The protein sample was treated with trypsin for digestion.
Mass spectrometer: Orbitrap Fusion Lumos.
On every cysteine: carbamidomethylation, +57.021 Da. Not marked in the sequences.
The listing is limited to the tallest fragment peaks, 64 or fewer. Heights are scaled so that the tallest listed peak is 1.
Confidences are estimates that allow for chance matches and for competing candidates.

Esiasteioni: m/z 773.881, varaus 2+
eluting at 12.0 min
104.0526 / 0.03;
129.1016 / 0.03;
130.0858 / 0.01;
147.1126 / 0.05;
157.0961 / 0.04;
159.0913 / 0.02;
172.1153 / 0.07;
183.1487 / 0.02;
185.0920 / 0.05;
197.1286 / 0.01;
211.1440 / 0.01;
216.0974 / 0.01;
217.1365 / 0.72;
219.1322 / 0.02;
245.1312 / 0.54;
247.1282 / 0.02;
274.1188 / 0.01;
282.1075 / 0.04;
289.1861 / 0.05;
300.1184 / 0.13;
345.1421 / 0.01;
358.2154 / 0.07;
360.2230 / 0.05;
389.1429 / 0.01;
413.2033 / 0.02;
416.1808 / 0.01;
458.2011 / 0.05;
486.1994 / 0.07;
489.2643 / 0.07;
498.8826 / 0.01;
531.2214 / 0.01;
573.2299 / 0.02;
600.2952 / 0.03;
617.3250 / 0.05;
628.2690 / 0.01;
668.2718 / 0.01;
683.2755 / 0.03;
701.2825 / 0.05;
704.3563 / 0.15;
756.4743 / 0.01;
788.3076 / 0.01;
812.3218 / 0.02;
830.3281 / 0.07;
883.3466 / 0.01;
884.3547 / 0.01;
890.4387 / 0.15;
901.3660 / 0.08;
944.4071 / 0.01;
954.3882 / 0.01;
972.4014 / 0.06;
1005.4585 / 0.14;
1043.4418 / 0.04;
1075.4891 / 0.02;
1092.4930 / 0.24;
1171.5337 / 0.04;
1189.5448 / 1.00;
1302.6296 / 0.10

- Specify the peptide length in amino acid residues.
  It has 14 residues.

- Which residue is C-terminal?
  K, lysine.

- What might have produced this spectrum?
  MLLPSDWSQEAAAK (99%)

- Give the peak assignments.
  104.0526 imm(M), 129.1016 y1-H2O, 130.0858 y1-NH3, 147.1126 y1, 157.0961 int(PS-CO), 159.0913 imm(W), 183.1487 int(LP-CO), 185.0920 int(PS), 211.1440 int(LP), 216.0974 int(SQ), 217.1365 a2, 245.1312 b2, 274.1188 int(WS), 282.1075 int(PSD-H2O), 289.1861 y3, 300.1184 int(PSD), 345.1421 int(SQE), 358.2154 b3, 360.2230 y4, 389.1429 int(SDW), 413.2033 int(LPSD), 486.1994 int(PSDW), 489.2643 y5, 531.2214 int(WSQE), 573.2299 int(PSDWS), 600.2952 y6-NH3, 617.3250 y6, 701.2825 int(PSDWSQ), 704.3563 y7, 890.4387 y8, 1005.4585 y9, 1092.4930 y10, 1171.5337 y11-H2O, 1189.5448 y11, 1302.6296 y12

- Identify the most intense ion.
  mz=1189.5448; ion=y11; description=the last 11 residues (PSDWSQEAAAK), charge 1+

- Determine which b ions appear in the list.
  b2 and b3.